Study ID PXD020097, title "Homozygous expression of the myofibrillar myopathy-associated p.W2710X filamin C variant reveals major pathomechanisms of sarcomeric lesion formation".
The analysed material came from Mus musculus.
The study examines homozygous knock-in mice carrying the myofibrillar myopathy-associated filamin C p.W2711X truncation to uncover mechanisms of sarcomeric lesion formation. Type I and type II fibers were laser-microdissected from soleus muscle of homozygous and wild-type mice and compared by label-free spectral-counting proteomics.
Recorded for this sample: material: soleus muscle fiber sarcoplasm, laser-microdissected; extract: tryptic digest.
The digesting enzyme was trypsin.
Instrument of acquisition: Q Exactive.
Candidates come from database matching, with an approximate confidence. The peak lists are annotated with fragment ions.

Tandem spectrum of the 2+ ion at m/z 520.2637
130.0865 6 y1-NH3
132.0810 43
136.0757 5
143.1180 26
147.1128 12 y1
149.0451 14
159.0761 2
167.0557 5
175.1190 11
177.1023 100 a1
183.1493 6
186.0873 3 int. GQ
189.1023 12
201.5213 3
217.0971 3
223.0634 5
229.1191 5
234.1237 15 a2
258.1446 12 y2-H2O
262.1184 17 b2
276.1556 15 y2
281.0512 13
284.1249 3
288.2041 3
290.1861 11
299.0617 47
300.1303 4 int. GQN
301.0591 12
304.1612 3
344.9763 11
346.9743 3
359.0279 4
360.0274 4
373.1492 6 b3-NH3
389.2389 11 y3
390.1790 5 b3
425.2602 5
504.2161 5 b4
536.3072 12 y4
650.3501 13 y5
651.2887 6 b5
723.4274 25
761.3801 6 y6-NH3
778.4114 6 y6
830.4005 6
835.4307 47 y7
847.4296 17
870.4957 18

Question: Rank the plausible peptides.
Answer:
1. (cam)-FGQNFLEK (90%)